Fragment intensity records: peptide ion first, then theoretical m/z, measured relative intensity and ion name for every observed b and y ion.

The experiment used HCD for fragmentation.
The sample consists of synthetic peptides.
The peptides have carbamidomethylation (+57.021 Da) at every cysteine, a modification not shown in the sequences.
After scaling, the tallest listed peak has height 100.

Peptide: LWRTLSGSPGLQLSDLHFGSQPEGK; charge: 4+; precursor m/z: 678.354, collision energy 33
147.113 | 23 [y1]
204.134 | 43 [y2]
333.177 | 6 [y3]
407.732 | 5 [b7 2+]
430.230 | 75 [y4]
451.248 | 6 [b8 2+]
456.272 | 9 [b3]
493.738 | 21 [y9 2+]
528.285 | 9 [b10 2+]
550.280 | 21 [y10 2+]
557.319 | 7 [b4]
558.288 | 4 [y5]
603.976 | 41 [y17 3+]
607.794 | 7 [y11 2+]
645.320 | 11 [y6]
651.310 | 29 [y12 2+]
702.342 | 44 [y7]
707.852 | 40 [y13 2+]
757.436 | 12 [b6]
771.881 | 17 [y14 2+]
804.415 | 7 [y23 3+]
814.457 | 32 [b7]
828.423 | 12 [y15 2+]
849.410 | 63 [y8]
855.435 | 6 [b24 3+]
856.934 | 23 [y16 2+]
901.489 | 100 [b8]
905.460 | 29 [y17 2+]
986.469 | 35 [y9]
1055.563 | 51 [b10]
1168.647 | 11 [b11]
1214.580 | 5 [y11]
1301.612 | 17 [y12]
1414.696 | 9 [y13]

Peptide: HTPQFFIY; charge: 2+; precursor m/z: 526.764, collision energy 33
182.081 | 63 [y1]
232.616 | 15 [b4 2+]
239.114 | 25 [b2]
295.165 | 26 [y2]
306.150 | 9 [b5 2+]
464.225 | 67 [b4]
611.294 | 100 [b5]
758.362 | 72 [b6]
871.446 | 16 [b7]

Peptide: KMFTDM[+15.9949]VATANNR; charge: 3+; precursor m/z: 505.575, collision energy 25
260.143 | 3 [b2]
288.148 | 7 [y5 2+]
323.667 | 4 [y6 2+]
373.201 | 1 [y7 2+]
385.664 | 32 [b6 2+]
403.205 | 17 [y3]
407.211 | 3 [b3]
435.198 | 5 [b7 2+]
446.719 | 1 [y8 2+]
470.717 | 4 [b8 2+]
474.242 | 24 [y4]
508.259 | 3 [b4]
521.241 | 3 [b9 2+]
575.290 | 100 [y5]
623.286 | 18 [b5]
646.327 | 50 [y6]
745.395 | 8 [y7]
770.321 | 51 [b6]
869.390 | 36 [b7]
940.427 | 6 [b8]